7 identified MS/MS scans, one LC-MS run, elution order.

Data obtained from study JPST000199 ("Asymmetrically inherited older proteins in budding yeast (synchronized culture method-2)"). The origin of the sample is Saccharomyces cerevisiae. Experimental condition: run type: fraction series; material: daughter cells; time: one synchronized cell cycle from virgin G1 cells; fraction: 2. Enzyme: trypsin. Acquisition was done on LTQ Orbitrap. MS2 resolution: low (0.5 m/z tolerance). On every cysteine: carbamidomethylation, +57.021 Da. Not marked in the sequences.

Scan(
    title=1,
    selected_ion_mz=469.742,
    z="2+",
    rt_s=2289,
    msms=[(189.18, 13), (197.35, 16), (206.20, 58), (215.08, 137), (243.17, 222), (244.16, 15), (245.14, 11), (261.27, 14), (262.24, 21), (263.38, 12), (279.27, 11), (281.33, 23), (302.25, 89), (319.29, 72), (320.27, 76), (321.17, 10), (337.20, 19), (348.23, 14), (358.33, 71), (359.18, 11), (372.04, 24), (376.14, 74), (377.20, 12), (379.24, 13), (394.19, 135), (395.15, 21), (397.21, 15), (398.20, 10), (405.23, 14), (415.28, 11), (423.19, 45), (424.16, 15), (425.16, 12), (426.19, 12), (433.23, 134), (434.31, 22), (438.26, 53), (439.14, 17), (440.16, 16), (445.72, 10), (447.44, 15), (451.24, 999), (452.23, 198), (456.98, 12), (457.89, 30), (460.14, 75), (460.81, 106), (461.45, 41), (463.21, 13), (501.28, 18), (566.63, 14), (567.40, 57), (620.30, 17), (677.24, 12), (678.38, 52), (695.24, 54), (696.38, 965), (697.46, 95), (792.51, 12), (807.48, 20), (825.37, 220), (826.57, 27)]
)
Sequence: LEDEGFPK(+4.03)
Estimated probability: 0.95
Competing matches: -
Chemical formula: C42H59[2H]4N9O15
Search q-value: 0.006
Species: Saccharomyces cerevisiae
Residues the ladder does not order: E4-K8
Fragment ions:
- 215.08: a2+
- 243.17: b2+
- 358.33: b3+
- 359.18: b3+ 13C
- 460.81: precursor-H2O++
- 678.38: y6-H2O+
- 696.38: y6+
- 697.46: y6+ 13C
- 825.37: y7+
- 826.57: y7+ 13C

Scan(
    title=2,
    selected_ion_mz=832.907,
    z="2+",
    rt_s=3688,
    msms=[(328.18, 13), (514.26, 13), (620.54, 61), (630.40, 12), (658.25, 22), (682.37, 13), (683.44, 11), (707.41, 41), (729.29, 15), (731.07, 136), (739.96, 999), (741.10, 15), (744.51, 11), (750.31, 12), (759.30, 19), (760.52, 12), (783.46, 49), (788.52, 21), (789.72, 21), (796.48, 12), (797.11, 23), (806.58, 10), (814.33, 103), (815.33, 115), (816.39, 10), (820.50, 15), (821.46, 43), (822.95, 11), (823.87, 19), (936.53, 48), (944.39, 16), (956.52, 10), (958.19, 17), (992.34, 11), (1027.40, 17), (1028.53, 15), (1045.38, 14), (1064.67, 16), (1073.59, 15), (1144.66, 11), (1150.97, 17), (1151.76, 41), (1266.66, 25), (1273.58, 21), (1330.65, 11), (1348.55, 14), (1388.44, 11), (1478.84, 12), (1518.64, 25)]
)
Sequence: VSPDDSQDNSPSLGIK(+6.02)
Estimated probability: 0.99
Competing matches: -
Chemical formula: C62[13C]6H111N19O29
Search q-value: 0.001
Species: Saccharomyces cerevisiae
Residues the ladder does not order: P3-D4, S6-Q7, P11-K16
Fragment ions:
- 620.54: y6+
- 707.41: y7+
- 731.07: y14-H2O++
- 739.96: y14++
- 783.46: y15++
- 821.46: y8+
- 936.53: y9+
- 1151.76: y11+
- 1266.66: y12+

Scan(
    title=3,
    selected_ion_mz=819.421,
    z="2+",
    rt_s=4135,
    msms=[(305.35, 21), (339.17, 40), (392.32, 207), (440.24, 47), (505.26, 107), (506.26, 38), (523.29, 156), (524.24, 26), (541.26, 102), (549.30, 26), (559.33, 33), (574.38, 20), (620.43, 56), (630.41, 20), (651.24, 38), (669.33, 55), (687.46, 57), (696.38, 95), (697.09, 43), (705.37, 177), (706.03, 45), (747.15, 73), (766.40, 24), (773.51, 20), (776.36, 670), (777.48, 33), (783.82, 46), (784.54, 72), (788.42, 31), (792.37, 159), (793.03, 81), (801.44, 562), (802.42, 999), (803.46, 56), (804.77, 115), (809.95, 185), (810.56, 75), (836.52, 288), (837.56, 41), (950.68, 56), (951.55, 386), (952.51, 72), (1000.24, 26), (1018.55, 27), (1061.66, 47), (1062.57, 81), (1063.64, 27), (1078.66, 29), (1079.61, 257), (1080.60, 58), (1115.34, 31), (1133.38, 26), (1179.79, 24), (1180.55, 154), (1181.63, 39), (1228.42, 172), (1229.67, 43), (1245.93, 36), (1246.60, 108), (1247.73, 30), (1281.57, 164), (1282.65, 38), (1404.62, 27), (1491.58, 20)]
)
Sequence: EVQTTQDPLDISASK(+6.02)
Estimated probability: 0.90
Competing matches: -
Chemical formula: C62[13C]6H114N18O28
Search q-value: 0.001
Residues the ladder does not order: E1-V2, P8-K15
Fragment ions:
- 339.17: b3-H2O+
- 440.24: b4-H2O+
- 541.26: b5-H2O+
- 559.33: b5+
- 669.33: b6-H2O+
- 687.46: b6+
- 696.38: y13-H2O++
- 705.37: y13++
- 802.42: b7+
- 803.46: b7+ 13C
- 810.56: precursor-H2O++
- 836.52: y8+
- 837.56: y8+ 13C
- 951.55: y9+
- 952.51: y9+ 13C
- 1061.66: y10-H2O+
- 1062.57: y10-NH3+
- 1063.64: y10-NH3+ 13C
- 1079.61: y10+
- 1080.60: y10+ 13C
- 1180.55: y11+
- 1181.63: y11+ 13C
- 1281.57: y12+
- 1282.65: y12+ 13C

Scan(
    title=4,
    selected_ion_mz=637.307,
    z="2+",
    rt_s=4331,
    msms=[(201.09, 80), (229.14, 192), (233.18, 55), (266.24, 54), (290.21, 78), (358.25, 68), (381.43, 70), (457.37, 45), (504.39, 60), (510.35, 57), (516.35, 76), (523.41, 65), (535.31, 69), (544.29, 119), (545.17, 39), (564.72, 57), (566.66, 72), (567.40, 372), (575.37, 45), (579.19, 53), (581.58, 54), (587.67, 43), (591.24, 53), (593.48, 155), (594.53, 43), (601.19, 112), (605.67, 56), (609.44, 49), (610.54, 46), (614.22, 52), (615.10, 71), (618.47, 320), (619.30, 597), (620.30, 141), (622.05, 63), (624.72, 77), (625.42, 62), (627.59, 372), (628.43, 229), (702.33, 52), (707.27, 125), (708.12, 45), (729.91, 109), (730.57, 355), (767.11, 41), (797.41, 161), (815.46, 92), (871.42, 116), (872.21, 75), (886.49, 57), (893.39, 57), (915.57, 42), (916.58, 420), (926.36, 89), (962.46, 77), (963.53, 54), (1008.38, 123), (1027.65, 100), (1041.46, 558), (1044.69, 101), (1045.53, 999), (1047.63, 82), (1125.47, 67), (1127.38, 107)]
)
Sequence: VEEWYGEDLK(+6.02)
Estimated probability: 0.99
Competing matches: -
Chemical formula: C52[13C]6H82N12O20
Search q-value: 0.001
Species: Saccharomyces cerevisiae
Residues the ladder does not order: V1-E2, L9-K10
Fragment ions:
- 201.09: a2+
- 229.14: b2+
- 266.24: y2+
- 358.25: b3+
- 381.43: y3+
- 510.35: y4+
- 516.35: a4+
- 523.41: y8++
- 544.29: b4+
- 545.17: b4+ 13C
- 567.40: y5+
- 707.27: b5+
- 708.12: b5+ 13C
- 730.57: y6+
- 893.39: b7+
- 916.58: y7+
- 1008.38: b8+
- 1027.65: y8-H2O+
- 1045.53: y8+

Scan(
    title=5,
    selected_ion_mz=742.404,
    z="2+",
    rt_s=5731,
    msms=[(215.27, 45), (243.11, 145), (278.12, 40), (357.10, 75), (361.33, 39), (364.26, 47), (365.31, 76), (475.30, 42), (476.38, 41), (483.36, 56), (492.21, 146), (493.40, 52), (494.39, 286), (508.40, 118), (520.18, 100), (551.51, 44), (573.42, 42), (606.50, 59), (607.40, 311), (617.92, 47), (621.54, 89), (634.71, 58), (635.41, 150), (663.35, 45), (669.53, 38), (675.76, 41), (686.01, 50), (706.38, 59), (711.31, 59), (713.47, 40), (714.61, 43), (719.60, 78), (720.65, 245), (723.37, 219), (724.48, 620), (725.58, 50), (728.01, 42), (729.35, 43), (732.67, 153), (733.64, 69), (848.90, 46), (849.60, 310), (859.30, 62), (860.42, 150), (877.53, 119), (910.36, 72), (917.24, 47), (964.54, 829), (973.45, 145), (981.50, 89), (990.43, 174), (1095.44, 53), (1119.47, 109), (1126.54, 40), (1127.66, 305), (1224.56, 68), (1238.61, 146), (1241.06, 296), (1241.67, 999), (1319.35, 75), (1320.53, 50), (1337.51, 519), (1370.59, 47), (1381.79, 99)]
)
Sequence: IENYDEIIELVK(+6.02)
Estimated probability: 0.99
Competing matches: -
Chemical formula: C61[13C]6H108N14O23
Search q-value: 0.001
Species: Saccharomyces cerevisiae
Residues the ladder does not order: L10-K12
Fragment ions:
- 215.27: a2+
- 243.11: b2+
- 357.10: b3+
- 365.31: y3+
- 492.21: a4+
- 494.39: y4+
- 520.18: b4+
- 607.40: y5+
- 621.54: y10++
- 635.41: b5+
- 686.01: y11++
- 720.65: y6+
- 849.60: y7+
- 859.30: b7-H2O+
- 860.42: b7-NH3+
- 877.53: b7+
- 964.54: y8+
- 973.45: b8-NH3+
- 990.43: b8+
- 1119.47: b9+
- 1127.66: y9+
- 1224.56: y10-NH3+
- 1241.67: y10+
- 1370.59: y11+

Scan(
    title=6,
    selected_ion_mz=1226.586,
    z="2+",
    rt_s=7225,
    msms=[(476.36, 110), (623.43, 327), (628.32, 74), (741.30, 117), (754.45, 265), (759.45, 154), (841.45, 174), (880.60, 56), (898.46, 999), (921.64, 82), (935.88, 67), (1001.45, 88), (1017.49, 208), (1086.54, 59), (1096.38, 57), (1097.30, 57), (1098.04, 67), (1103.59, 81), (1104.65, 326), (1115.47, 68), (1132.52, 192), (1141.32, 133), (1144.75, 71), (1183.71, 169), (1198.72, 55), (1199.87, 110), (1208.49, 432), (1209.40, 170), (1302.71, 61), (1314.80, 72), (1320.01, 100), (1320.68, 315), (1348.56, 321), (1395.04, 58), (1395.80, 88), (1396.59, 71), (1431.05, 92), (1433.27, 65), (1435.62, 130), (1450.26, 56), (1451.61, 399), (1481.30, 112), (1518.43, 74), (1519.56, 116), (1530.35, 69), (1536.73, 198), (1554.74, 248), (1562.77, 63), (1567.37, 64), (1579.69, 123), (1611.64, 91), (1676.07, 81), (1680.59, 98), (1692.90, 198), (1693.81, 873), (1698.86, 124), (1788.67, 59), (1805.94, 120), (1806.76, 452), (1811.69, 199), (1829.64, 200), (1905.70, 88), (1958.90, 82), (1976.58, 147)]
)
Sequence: AVSDSSVINQMTDSLGSMFTDIK(+6.02)
Estimated probability: 0.99
Competing matches: -
Chemical formula: C96[13C]6H168N26O39S2
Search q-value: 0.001
Species: Saccharomyces cerevisiae
Residues the ladder does not order: A1-S3, D4-S6, T12-D13, L15-S17, M18-K23
Fragment ions:
- 628.32: b7-H2O+
- 741.30: b8-H2O+
- 759.45: b8+
- 1001.45: b10+
- 1017.49: y9+
- 1086.54: y10-H2O+
- 1098.04: y20++
- 1104.65: y10+
- 1115.47: b11-NH3+
- 1132.52: b11+
- 1302.71: y12-H2O+
- 1320.68: y12+
- 1348.56: b13+
- 1435.62: b14+
- 1451.61: y13+
- 1562.77: y14-NH3+
- 1579.69: y14+
- 1692.90: b17+
- 1693.81: y15+
- 1788.67: y16-H2O+
- 1805.94: b18-H2O+
- 1806.76: y16+
- 1905.70: y17+

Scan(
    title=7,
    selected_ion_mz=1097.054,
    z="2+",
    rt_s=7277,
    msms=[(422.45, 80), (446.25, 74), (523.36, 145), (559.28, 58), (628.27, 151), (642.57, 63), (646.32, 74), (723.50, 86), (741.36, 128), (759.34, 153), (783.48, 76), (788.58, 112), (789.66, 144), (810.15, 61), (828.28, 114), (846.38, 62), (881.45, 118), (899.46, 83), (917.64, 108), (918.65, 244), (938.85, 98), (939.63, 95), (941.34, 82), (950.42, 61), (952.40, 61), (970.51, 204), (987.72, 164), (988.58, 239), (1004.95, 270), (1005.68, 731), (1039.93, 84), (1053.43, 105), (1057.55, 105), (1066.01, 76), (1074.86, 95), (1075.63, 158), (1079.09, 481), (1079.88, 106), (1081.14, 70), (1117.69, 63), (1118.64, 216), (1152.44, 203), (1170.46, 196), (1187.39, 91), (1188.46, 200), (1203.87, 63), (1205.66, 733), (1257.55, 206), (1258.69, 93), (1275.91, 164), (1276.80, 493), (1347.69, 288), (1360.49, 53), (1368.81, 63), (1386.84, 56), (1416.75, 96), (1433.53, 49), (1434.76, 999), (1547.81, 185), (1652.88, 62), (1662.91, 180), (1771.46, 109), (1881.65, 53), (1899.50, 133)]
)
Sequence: SIDSGADISAASISEFLTGAFK(+6.02)
Estimated probability: 0.99
Competing matches: -
Chemical formula: C90[13C]6H151N23O35
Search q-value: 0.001
Species: Saccharomyces cerevisiae
Residues the ladder does not order: S1-A6, L17-K22
Fragment ions:
- 628.27: b7-H2O+
- 642.57: y6+
- 646.32: b7+
- 741.36: b8-H2O+
- 759.34: b8+
- 789.66: y7+
- 828.28: b9-H2O+
- 846.38: b9+
- 899.46: b10-H2O+
- 917.64: b10+
- 918.65: y8+
- 970.51: b11-H2O+
- 988.58: b11+ or y9-NH3+
- 1005.68: y9+
- 1057.55: b12-H2O+
- 1075.63: b12+
- 1118.64: y10+
- 1170.46: b13-H2O+
- 1188.46: b13+
- 1205.66: y11+
- 1257.55: b14-H2O+
- 1258.69: b14-H2O+ 13C
- 1276.80: y12+
- 1347.69: y13+
- 1386.84: b15-H2O+
- 1416.75: y14-H2O+
- 1434.76: y14+
- 1547.81: y15+
- 1662.91: y16+